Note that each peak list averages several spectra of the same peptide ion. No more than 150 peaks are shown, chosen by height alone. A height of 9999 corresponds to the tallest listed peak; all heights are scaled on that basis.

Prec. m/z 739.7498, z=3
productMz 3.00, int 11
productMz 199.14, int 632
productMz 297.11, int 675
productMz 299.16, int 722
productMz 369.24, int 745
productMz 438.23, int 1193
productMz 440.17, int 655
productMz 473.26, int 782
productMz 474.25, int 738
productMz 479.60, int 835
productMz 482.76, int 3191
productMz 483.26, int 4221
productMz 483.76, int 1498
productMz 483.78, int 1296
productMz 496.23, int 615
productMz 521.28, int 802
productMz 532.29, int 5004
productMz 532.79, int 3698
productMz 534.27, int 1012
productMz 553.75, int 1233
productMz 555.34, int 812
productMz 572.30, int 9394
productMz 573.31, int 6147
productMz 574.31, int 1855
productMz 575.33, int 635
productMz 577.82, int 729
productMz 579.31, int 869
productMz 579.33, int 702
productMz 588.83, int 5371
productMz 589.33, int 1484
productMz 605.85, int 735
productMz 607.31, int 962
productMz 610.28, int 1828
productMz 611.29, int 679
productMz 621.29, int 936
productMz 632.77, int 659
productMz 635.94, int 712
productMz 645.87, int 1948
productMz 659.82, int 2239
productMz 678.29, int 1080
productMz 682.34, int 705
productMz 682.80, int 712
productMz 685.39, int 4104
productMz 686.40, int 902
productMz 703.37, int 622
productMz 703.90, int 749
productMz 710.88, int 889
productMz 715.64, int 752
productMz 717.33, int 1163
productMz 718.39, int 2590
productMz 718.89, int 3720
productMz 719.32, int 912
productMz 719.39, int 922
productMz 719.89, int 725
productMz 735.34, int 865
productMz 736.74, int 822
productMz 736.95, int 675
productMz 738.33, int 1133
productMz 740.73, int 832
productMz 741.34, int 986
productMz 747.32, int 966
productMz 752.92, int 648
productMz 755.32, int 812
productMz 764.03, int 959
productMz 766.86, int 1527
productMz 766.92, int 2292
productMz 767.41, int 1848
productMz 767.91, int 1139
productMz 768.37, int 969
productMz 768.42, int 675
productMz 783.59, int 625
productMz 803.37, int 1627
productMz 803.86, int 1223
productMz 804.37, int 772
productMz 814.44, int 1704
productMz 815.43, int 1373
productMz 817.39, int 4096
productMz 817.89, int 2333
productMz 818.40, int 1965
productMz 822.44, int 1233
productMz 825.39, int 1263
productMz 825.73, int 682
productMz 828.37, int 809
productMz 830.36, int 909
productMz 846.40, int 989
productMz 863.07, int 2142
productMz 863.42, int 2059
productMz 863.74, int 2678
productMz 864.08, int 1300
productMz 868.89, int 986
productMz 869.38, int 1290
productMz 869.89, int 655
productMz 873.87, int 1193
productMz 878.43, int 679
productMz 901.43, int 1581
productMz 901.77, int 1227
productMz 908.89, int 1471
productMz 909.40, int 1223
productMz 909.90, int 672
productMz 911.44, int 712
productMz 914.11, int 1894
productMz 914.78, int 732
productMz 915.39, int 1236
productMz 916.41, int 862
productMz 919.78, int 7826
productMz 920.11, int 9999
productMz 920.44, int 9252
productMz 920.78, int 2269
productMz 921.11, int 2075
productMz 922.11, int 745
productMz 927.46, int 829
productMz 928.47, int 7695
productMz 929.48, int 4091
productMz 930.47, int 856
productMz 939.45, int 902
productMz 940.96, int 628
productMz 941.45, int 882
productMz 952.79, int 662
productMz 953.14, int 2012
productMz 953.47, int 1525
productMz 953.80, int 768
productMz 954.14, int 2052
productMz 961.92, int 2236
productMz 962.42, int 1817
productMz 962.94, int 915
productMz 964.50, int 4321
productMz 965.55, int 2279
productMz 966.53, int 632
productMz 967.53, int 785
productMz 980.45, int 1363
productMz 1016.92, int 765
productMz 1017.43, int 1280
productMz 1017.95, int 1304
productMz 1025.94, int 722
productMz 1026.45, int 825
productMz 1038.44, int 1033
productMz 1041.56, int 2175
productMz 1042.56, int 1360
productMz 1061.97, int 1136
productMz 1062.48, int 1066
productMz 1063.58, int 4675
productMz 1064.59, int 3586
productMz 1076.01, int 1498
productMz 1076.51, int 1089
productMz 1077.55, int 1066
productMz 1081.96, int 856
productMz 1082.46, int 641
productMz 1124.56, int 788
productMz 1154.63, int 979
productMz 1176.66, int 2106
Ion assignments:
mz,ion
199.14,b2+
438.23,b9-H2O++
474.25,b10-NH3++
482.76,b10++
521.28,y9++
532.29,b11++
532.79,b11++ 13C
572.30,y5+
573.31,y5+ 13C
574.31,y5+ 13C2
577.82,y10++
588.83,b12++
589.33,b12++ 13C
685.39,y6+
686.40,y6+ 13C
703.37,b7-H2O+
766.92,b15++
767.41,b15++ 13C
767.91,b15++ 13C2
768.42,b15++ 13C3
814.44,y7+
815.43,y7+ 13C
822.44,b8+
911.44,y8-NH3+
928.47,y8+
929.48,y8+ 13C
930.47,y8+ 13C2
964.50,b10+
1041.56,y9+
1042.56,y9+ 13C
1063.58,b11+
1064.59,b11+ 13C
1154.63,y10+
1176.66,b12+
Assignment: VVHGNTLTAAVILNEIPSNVR, probability 0.90
Molecular formula: C97H165N29O30
Order taken from the database: H3-T8, P17-R21

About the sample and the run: The sample comes from Zea mays. The experiment used CID for fragmentation.